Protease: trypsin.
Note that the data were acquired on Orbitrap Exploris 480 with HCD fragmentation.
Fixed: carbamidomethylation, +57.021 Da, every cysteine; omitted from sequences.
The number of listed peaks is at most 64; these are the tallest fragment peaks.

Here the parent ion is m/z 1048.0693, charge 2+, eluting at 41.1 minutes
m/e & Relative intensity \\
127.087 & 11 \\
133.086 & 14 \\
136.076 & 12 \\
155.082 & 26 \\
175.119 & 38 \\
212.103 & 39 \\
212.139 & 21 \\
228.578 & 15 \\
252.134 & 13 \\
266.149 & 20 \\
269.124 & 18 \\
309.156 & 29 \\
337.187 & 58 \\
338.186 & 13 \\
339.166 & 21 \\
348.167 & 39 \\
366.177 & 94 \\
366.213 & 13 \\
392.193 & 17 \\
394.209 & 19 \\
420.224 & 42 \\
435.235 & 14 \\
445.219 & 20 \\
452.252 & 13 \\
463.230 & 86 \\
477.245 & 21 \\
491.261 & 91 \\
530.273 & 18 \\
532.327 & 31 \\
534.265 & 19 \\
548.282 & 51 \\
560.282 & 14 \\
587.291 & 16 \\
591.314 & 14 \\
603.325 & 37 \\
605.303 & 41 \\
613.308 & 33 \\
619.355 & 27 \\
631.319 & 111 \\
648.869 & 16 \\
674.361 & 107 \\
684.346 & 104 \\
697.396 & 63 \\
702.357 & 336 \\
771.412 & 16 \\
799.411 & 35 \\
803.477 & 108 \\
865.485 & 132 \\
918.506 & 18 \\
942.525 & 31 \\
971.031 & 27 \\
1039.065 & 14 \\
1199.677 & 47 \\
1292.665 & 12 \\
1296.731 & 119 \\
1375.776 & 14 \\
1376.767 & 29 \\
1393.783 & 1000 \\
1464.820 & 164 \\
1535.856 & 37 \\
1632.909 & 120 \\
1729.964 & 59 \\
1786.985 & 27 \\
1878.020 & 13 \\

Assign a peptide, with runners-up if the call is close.
  PGGPGPPAAPPPALDALSPFLR	0.99

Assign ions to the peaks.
{"175.119": "y1", "532.327": "y4", "619.355": "y5", "803.477": "y7", "918.506": "y8", "1199.677": "y11", "1296.731": "y12", "648.869": "y12++", "1393.783": "y13", "697.396": "y13++", "1464.820": "y14", "1535.856": "y15", "1632.909": "y16", "1729.964": "y17", "865.485": "y17++", "1786.985": "y18", "942.525": "y19++", "971.031": "y20++", "155.082": "b2", "212.103": "b3", "309.156": "b4", "366.177": "b5", "463.230": "b6", "560.282": "b7", "631.319": "b8", "702.357": "b9", "799.411": "b10", "1292.665": "b15", "1375.776": "y13-H2O", "1376.767": "y13-NH3", "348.167": "b5-H2O", "445.219": "b6-H2O", "613.308": "b8-H2O", "684.346": "b9-H2O", "127.087": "a2", "435.235": "a6", "603.325": "a8", "674.361": "a9", "771.412": "a10", "1039.065": "prec-H2O++", "252.134": "internal PGP", "266.149": "internal PPA", "269.124": "internal GGPG", "337.187": "internal PPAA", "420.224": "internal PGPPA", "491.261": "internal PGPPAA", "591.314": "internal PPPALD"}

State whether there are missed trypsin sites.
There are none.

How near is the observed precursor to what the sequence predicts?
The error is -1.0 ppm relative to the theoretical m/z of 1048.0704.

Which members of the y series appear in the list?
y1, y4, y5, y7, y8, y11, y12, y13, y14, y15, y16, y17, y18, y19 and y20.